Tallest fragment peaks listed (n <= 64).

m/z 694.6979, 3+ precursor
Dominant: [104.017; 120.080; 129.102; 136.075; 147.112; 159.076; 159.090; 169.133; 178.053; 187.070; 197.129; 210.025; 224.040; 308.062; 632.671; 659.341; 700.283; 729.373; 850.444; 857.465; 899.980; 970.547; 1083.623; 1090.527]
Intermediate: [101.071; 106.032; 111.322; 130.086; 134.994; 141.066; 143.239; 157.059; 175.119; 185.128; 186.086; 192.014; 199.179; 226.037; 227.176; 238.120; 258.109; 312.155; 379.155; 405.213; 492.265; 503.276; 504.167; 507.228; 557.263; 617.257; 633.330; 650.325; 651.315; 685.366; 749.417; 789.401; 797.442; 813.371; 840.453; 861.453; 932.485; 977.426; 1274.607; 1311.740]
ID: DAPVDSWDLILKPENLEK - very strong, 99%
Theoretical neutral mass: 2081.0681 Da; Share of listed intensity explained: 39%; Bonds covered: 11 of 17; Residues the ladder does not order: D1-A2, D5-S6, D8-L9, P13-E14, N15-E17
Assignments: 147.112: y1, 503.276: y4, 729.373: y6, 857.465: y7, 970.547: y8, 1083.623: y9, 1311.740: y11, 749.417: y12 2+, 850.444: y14 2+, 899.980: y15 2+, 632.671: y16 3+, 187.070: b2, 129.102: y1-H2O, 130.086: y1-NH3, 159.076: a2, 312.155: int PVD, 504.167: int DSWD, 700.283: int PVDSWD, 159.090: imm. W

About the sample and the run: Peptides were produced with trypsin as the protease. Acquisition instrument: Q Exactive HF.